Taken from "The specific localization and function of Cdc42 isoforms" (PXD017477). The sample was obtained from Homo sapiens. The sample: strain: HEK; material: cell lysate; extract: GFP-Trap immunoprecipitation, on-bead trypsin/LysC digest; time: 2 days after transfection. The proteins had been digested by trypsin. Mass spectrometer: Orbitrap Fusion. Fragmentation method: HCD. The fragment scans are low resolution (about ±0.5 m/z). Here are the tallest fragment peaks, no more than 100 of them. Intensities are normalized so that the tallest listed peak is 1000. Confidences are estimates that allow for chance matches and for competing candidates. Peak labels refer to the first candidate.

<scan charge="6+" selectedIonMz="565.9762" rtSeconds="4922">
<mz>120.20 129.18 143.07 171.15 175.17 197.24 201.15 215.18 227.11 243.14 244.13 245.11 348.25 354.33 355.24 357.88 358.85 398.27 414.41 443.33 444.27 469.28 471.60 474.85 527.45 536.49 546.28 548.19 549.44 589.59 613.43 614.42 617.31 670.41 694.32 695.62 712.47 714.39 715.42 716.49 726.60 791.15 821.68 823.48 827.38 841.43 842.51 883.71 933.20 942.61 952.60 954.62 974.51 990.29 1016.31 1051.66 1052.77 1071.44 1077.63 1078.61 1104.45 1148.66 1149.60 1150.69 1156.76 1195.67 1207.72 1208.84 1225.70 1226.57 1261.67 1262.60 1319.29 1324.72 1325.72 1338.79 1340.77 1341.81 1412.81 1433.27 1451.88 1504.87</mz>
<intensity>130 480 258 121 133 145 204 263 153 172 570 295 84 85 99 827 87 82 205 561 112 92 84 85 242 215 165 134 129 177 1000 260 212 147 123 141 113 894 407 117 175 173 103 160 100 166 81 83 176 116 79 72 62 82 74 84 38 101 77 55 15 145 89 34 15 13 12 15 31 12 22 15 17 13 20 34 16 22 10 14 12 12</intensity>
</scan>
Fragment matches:
  613.43 b11++
  714.39 y6
  357.88 y6++
  129.18 b2++
  715.42 y6 isotope
  536.49 y9++ or b5-H2O
  617.31 y5
  414.41 y7++
  589.59 b16+++
  933.20 b17++
  726.60 b13++
  791.15 b14++
  841.43 y15++
  546.28 y4
  175.17 y1
  120.20 imm. F
  942.61 y8
  1071.44 y9
  827.38 y7
  354.33 b3
  883.71 b16++
  1225.70 b11
  1226.57 b11 isotope
  1451.88 b13
Sequence: KQPSLHYTAAQLLEKGVLVEIEDLPASHFR isolated at M+1
Conf.: 0.98
Lower-ranked matches: none in contention
Formula: C154H245N41O45
Explained intensity: 49%
Cleavages seen: 15 of 29
From protein: Ras GTPase-activating-like protein IQGAP3 (IQGAP3, Q86VI3)
Protein positions: 1531-1560
Taxon: Homo sapiens
Observed mass: 3389.814 Da (M+1 peak)
Residues the ladder does not order: K1-Q2, S4-Q11, L18-I21, S27-F29